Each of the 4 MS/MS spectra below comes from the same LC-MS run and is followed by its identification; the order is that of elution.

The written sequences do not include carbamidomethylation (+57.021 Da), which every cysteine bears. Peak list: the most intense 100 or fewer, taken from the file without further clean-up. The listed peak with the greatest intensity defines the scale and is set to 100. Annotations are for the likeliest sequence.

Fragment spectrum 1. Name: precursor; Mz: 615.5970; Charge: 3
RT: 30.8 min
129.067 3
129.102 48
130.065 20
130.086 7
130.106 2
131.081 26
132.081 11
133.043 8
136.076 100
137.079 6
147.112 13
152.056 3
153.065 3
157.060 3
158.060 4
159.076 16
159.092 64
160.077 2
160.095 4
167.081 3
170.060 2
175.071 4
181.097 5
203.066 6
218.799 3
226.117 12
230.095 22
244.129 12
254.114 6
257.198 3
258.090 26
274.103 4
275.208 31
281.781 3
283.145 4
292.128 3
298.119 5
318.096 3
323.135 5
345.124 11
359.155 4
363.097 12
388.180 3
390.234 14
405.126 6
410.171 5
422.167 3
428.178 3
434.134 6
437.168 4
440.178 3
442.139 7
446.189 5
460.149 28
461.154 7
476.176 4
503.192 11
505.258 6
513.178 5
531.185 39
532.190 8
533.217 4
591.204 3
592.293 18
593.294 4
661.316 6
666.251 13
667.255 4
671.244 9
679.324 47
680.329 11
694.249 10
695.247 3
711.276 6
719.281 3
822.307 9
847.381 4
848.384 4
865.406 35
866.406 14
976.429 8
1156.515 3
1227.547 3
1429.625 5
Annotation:
- 147.112: y1
- 275.208: y2
- 390.234: y3
- 505.258: y4
- 592.293: y5
- 679.324: y6
- 865.406: y7
- 1156.515: y9
- 1227.547: y10
- 1429.625: y12
- 159.076: b2
- 503.192: b5
- 129.102: y1-18
- 130.086: y1-17
- 257.198: y2-18
- 244.129: y4-18^2
- 661.316: y6-18
- 976.429: y8-17
- 671.244: b7-18
- 131.081: a2
- 157.060: internal-SS-18
- 175.071: internal-SS
- 203.066: internal-SD
- 230.095: internal-PC-28
- 258.090: internal-PC
- 274.103: internal-SDA
- 292.128: internal-YQ
- 345.124: internal-PCS
- 359.155: internal-DDK
- 363.097: internal-CSD
- 405.126: internal-SSDD
- 434.134: internal-CSDA
- 437.168: internal-SDAY
- 446.189: internal-SDDK
- 460.149: internal-PCSD
- 476.176: internal-WSSD
- 531.185: internal-PCSDA
- 694.249: internal-PCSDAY
- 133.043: Imm-C(cam)
- 136.076: Imm-Y
- 159.092: Imm-W
- 130.106: y1-18 13C
- 137.079: Imm-Y 13C
- 160.095: Imm-W 13C
- 461.154: internal-PCSD 13C
- 532.190: internal-PCSDA 13C
- 593.294: y5 13C
- 680.329: y6 13C
- 695.247: internal-PCSDAY 13C
- 866.406: y7 13C
Sequences that fit:
* GTPCSDAYQWSSDDKK [99%]

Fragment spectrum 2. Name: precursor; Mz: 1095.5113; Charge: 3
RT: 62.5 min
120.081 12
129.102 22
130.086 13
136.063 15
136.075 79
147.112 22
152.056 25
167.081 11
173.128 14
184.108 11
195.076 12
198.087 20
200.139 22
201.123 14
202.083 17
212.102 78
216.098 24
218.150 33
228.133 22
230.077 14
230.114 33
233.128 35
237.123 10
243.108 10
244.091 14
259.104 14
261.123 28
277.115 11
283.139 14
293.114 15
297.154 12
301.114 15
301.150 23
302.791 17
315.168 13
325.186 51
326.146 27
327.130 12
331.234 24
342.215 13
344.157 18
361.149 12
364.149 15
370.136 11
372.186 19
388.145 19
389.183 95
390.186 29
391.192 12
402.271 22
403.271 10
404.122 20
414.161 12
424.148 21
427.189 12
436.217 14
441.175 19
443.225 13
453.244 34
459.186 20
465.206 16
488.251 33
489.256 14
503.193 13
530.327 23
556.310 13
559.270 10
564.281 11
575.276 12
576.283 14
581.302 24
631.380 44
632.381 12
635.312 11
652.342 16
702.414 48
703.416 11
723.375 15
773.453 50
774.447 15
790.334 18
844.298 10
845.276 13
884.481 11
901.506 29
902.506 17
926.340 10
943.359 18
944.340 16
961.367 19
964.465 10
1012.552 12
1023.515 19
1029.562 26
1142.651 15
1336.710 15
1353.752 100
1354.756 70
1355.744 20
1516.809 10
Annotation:
- 147.112: y1
- 218.150: y2
- 331.234: y3
- 402.271: y4
- 530.327: y5
- 631.380: y6
- 702.414: y7
- 773.453: y8
- 901.506: y9
- 1029.562: y10
- 1142.651: y11
- 1353.752: y13
- 1516.809: y14
- 388.145: b4
- 459.186: b5
- 961.367: b9
- 129.102: y1-18
- 130.086: y1-17
- 200.139: y2-18
- 201.123: y2-17
- 884.481: y9-17
- 1012.552: y10-17
- 1336.710: y13-17
- 370.136: b4-18
- 441.175: b5-18
- 844.298: b8-18
- 845.276: b8-17
- 943.359: b9-18
- 944.340: b9-17
- 283.139: internal-ATQ-18
- 301.114: internal-NDA
- 301.150: internal-ATQ
- 325.186: internal-PNL
- 326.146: internal-TQN-18
- 344.157: internal-TQN
- 364.149: internal-YEA
- 372.186: internal-QAAT
- 404.122: internal-CDQ
- 453.244: internal-PNLQ
- 488.251: internal-YPNL
- 503.193: internal-CDQV
- 581.302: internal-PNLQQ
- 652.342: internal-PNLQQA
- 136.075: Imm-Y
- 403.271: y4 13C
- 489.256: internal-YPNL 13C
- 632.381: y6 13C
- 703.416: y7 13C
- 902.506: y9 13C
- 1354.756: y13 13C
Sequences that fit:
* GTNDACDQVYEATQNTYPNLQQAATQALAK [99%]

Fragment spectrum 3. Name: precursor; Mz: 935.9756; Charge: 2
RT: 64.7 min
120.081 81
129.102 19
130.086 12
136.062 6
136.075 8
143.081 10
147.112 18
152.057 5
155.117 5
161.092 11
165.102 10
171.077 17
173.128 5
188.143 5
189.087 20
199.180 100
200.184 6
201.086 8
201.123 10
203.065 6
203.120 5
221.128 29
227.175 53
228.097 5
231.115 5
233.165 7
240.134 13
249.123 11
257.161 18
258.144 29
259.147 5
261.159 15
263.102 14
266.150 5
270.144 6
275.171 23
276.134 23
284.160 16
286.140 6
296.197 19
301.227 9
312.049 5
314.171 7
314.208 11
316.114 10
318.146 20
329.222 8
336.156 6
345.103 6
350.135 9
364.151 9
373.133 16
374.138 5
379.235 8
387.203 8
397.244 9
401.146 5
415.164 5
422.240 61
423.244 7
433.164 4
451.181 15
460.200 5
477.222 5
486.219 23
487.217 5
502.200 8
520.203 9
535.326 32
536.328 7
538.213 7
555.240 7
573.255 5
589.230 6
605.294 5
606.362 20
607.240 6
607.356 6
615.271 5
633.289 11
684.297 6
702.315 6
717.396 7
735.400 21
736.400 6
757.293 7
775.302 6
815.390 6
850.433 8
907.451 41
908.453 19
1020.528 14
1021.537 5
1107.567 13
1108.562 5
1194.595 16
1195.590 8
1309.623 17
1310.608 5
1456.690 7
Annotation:
- 147.112: y1
- 275.171: y2
- 422.240: y3
- 535.326: y4
- 606.362: y5
- 735.400: y6
- 850.433: y7
- 907.451: y8
- 1020.528: y9
- 1107.567: y10
- 1194.595: y11
- 1309.623: y12
- 1456.690: y13
- 227.175: b2
- 314.208: b3
- 129.102: y1-18
- 130.086: y1-17
- 257.161: y2-18
- 258.144: y2-17
- 717.396: y6-18
- 296.197: b3-18
- 397.244: b4-18
- 199.180: a2
- 161.092: internal-ST-28
- 171.077: internal-ST-18
- 173.128: internal-LS-28
- 189.087: internal-ST
- 201.086: internal-EA
- 201.123: internal-LS
- 203.065: internal-DS
- 221.128: internal-TF-28
- 233.165: internal-LF-28
- 249.123: internal-TF
- 261.159: internal-LF
- 263.102: internal-FD
- 276.134: internal-FQ
- 286.140: internal-IGD
- 314.171: internal-EAL
- 316.114: internal-DEA
- 318.146: internal-STF-18
- 336.156: internal-STF
- 350.135: internal-FDS
- 364.151: internal-TFD
- 373.133: internal-GDEA
- 451.181: internal-STFD
- 120.081: Imm-F
- 200.184: a2 13C
- 259.147: y2-17 13C
- 374.138: internal-GDEA 13C
- 423.244: y3 13C
- 536.328: y4 13C
- 736.400: y6 13C
- 908.453: y8 13C
- 1021.537: y9 13C
- 1108.562: y10 13C
- 1195.590: y11 13C
Sequences that fit:
* LLSTFDSSIGDEALFQK [99%]

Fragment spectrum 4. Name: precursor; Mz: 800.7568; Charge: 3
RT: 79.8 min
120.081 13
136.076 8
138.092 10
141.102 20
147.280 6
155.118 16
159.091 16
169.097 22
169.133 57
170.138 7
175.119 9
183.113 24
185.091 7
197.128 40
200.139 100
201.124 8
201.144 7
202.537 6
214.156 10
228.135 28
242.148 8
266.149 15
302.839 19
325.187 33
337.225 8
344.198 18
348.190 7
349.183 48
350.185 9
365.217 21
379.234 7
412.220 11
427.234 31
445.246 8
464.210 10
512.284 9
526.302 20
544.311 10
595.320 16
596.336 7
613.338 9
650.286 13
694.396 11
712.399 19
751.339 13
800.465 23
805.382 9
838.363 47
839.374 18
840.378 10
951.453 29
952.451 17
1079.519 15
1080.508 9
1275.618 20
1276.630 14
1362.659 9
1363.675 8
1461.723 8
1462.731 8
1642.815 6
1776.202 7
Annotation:
- 175.119: y1
- 349.183: y3
- 464.210: y4
- 650.286: y5
- 751.339: y6
- 838.363: y7
- 951.453: y8
- 1079.519: y9
- 1275.618: y11
- 1362.659: y12
- 1461.723: y13
- 228.135: b2
- 325.187: b3
- 200.139: a2
- 141.102: internal-PA-28
- 169.097: internal-PA
- 169.133: internal-PV-28
- 183.113: internal-TV-18
- 185.091: internal-SP
- 197.128: internal-PV
- 201.124: internal-TV
- 214.156: internal-QL-28
- 242.148: internal-QL
- 266.149: internal-PAP
- 344.198: internal-PVF
- 348.190: internal-VFT
- 365.217: internal-PAPV
- 379.234: internal-LPAP
- 412.220: internal-SPVQ
- 445.246: internal-PVFT
- 512.284: internal-PAPVF
- 544.311: internal-PVFTV
- 613.338: internal-PAPVFT
- 120.081: Imm-F
- 159.091: Imm-W
- 170.138: internal-PV-28 13C
- 201.144: a2 13C
- 350.185: y3 13C
- 839.374: y7 13C
- 840.378: y7 13C2
- 952.451: y8 13C
- 1276.630: y11 13C
- 1462.731: y13 13C
Sequences that fit:
* NLPAPVFTVVSPVQLSTWDSSR [99%]

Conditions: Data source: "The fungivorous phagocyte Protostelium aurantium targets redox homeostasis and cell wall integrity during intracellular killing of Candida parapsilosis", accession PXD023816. The study covers Lodderomyces parapsilosis and Planoprotostelium fungivorum. Experimental condition: material: amoeba trophozoite cytoplasmic granules; medium: 2 mM phosphate buffer with Candida parapsilosis as food; extract: 2% acetic acid extract of membrane pellet, 10 kDa concentrated. Cleavage enzyme: trypsin. Run on Q Exactive HF.